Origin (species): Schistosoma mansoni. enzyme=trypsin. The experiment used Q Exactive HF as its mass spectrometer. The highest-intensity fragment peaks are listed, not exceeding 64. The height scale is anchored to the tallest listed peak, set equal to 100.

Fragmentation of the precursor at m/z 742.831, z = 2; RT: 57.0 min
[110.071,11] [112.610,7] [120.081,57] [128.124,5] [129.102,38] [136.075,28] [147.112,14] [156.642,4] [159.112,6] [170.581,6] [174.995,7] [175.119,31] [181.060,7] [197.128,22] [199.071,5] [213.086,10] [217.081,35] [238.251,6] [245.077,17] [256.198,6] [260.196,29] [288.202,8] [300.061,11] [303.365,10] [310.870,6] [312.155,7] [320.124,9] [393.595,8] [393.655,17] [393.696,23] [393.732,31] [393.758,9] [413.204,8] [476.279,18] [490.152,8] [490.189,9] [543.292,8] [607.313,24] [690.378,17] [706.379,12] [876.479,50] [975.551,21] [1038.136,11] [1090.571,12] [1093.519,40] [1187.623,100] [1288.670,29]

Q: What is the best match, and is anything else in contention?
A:
1. DEFGDNTVMTDLK: 0.99

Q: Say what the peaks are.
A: 120.081: imm(F); 1093.519: y10; 129.102: y1-H2O; 217.081: a2; 260.196: y2; 607.313: y5; 245.077: b2; 147.112: y1; 706.379: y6; 320.124: FGD internal